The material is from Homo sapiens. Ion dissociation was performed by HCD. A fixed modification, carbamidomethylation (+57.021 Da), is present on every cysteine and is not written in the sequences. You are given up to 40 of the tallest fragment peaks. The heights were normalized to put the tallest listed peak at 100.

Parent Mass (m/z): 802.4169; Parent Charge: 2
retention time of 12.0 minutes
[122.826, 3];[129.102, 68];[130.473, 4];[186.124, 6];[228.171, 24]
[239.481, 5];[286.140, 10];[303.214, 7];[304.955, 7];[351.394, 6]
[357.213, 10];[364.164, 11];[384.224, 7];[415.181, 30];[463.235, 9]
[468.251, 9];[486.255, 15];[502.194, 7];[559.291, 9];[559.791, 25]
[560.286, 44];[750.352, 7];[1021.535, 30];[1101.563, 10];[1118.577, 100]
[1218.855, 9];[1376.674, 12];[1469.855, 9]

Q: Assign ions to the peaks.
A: 1118.577 is y10 | 129.102 is y1-H2O | 560.286 is y5 | 559.791 is y10²⁺ | 228.171 is b2 | 486.255 is b4 | 1376.674 is y12 | 364.164 is y3 | 357.213 is b3 | 463.235 is y4

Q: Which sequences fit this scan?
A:
  VKEEPPINHPVGCK [99%]